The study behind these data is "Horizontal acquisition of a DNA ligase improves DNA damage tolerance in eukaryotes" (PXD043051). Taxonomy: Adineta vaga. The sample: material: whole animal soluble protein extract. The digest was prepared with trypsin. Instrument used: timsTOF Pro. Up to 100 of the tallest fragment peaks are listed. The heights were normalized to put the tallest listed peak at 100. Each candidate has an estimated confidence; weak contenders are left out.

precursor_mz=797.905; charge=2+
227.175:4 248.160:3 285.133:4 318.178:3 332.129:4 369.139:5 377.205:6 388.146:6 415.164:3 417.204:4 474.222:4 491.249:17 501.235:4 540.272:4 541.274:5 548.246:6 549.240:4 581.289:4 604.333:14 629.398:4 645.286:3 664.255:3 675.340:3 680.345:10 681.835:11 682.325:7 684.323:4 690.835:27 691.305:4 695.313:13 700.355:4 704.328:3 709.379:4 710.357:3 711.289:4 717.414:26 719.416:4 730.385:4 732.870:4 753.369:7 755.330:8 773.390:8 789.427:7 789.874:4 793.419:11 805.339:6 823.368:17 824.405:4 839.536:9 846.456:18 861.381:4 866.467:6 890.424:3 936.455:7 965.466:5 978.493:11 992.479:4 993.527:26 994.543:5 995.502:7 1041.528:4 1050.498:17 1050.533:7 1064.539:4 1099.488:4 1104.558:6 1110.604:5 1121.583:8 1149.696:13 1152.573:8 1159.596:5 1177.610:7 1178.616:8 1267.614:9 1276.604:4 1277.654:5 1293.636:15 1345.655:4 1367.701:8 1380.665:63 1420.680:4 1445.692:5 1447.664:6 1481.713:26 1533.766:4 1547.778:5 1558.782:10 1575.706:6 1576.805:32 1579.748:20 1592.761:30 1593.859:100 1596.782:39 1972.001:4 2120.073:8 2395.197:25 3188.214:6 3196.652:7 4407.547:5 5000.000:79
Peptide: LTSDGQFELLNETK (confidence 99%)
Molecular formula: C69H111N17O26
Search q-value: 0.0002
Protein: 6-phosphogluconolactonase (EDS130_LOCUS2768, A0A813PYX9)
Residues: 20-33
Neutral mass: 1593.795 Da
Stretches of unproven order: T13-K14
Assignments: 248.160 [y2] | 377.205 [y3] | 491.249 [y4] | 604.333 [y5] | 717.414 [y6] | 846.456 [y7] | 993.527 [y8] | 1121.583 [y9] | 1178.616 [y10] | 1293.636 [y11] | 1380.665 [y12] | 690.835 [y12++] | 1481.713 [y13] | 417.204 [b4] | 474.222 [b5] | 1104.558 [b10] | 581.289 [y10-NH3++] | 1276.604 [y11-NH3] | 681.835 [y12-H2O++] | 682.325 [y12-NH3++] | 388.146 [internal SDGQ]
Further peaks fit a co-eluting peptide: AMETLNIQFGSNDR/2 at m/z 798.38, with 332.129 [b3] | 548.246 [y5] | 695.313 [y6] | 773.390 [b7] | 823.368 [y7] | 936.455 [y8] | 1050.498 [y9]